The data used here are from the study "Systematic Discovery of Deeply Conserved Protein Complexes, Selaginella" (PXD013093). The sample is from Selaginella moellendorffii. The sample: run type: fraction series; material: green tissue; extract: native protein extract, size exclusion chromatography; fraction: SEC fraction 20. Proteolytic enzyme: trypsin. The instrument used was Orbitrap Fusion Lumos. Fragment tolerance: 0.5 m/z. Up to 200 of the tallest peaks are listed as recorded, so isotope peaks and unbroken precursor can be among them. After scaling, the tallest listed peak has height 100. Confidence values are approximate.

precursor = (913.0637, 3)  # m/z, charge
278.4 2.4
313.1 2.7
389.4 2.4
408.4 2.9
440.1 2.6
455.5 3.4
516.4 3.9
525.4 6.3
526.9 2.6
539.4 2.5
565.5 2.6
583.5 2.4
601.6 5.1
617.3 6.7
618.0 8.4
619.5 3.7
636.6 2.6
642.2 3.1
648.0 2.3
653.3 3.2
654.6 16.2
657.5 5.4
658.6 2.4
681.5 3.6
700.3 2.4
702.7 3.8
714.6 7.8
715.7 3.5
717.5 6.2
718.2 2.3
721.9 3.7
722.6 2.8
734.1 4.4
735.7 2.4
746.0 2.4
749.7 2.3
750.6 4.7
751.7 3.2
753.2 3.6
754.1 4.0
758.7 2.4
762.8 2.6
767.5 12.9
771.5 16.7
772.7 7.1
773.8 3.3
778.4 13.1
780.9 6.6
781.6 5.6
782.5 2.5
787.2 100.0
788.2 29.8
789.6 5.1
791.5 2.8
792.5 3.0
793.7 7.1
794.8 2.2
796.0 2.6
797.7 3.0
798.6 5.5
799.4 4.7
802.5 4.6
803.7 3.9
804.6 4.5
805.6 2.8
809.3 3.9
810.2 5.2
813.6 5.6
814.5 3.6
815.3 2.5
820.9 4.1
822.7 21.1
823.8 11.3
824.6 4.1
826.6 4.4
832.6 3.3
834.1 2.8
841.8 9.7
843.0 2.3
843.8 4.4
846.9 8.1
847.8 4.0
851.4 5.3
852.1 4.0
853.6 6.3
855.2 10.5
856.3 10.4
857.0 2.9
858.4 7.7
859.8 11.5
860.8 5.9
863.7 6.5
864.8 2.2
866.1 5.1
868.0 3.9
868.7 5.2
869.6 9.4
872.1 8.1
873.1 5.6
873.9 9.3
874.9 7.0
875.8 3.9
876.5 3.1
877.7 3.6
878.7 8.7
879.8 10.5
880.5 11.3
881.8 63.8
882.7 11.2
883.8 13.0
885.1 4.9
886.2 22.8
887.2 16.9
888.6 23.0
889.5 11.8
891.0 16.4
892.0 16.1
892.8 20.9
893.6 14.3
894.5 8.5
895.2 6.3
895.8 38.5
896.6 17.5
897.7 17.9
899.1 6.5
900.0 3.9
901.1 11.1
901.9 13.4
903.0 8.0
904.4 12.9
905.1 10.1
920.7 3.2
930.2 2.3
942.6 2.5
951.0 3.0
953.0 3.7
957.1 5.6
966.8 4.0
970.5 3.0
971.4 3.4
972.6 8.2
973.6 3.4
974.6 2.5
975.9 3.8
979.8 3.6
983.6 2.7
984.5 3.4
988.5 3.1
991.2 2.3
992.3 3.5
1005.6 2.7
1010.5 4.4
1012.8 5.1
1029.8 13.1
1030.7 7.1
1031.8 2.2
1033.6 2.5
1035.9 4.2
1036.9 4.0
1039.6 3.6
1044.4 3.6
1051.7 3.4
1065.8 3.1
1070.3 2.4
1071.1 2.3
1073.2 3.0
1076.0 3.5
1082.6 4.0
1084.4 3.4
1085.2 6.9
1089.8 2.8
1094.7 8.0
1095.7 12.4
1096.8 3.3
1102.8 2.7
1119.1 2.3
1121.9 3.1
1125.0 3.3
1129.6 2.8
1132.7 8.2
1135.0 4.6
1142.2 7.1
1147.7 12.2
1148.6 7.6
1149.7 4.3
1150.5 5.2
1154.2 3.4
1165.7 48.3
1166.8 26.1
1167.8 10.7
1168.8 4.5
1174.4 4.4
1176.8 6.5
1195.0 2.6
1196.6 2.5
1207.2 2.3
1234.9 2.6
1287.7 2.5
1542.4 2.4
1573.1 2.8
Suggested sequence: M(ox)YQGGGGGGGAGGAAPGGGAGFGGGSGGSDGPGPK [90%]
PTMs: oxidation on M1 | Molecular formula: C111H165N37O43S | Theoretical neutral mass: 2736.1583 Da | Explained intensity: 22% | Bond coverage: 7 of 34 | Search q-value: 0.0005 | Precursor neutral mass: 2736.169 Da
Interpreted peaks: 657.5 y7; 658.6 y7 13C; 714.6 y8; 715.7 y8 13C; 771.5 y9; 772.7 y9 13C; 787.2 y20^2; 822.7 y21^2; 855.2 b22^2; 883.8 b23^2; 972.6 y12; 973.6 y12 13C; 1029.8 y13; 1030.7 y13 13C; 1094.7 b14; 1147.7 b15-H2O; 1165.7 b15; 1166.8 b15 13C